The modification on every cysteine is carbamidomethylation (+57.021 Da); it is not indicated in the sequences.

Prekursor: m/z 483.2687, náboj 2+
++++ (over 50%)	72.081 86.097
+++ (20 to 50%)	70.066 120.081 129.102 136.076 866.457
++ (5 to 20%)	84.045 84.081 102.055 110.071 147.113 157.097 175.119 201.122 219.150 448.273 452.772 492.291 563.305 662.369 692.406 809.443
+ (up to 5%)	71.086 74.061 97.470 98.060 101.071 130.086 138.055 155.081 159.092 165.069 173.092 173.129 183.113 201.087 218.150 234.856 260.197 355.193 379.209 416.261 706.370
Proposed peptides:
#1 VGFVDSTIK (confidence 99%)
Formula: C44H72N10O14
Calculated monoisotopic mass: 964.5229 Da
Precursor error: -0.1 ppm
Neutral mass: 964.523 Da
Order not fixed by the main ion series: S6-T7
Matched peaks:
72.081	V immonium
74.061	T immonium
84.081	K-NH3 immonium
86.097	L/I immonium
120.081	F immonium
129.102	a2
130.086	y1-NH3
147.113	y1
157.097	b2
260.197	y2
448.273	y4
563.305	y5
662.369	y6
809.443	y7
866.457	y8

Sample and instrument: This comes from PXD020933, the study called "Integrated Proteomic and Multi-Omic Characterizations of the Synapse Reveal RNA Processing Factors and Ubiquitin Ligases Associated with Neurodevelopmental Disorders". The study covers Homo sapiens and Mus musculus. Conditions of this sample: material: fetal cortex; time: third trimester; extract: postsynaptic density fraction. Digest: trypsin. The instrument was Q Exactive, and the fragmentation method was HCD.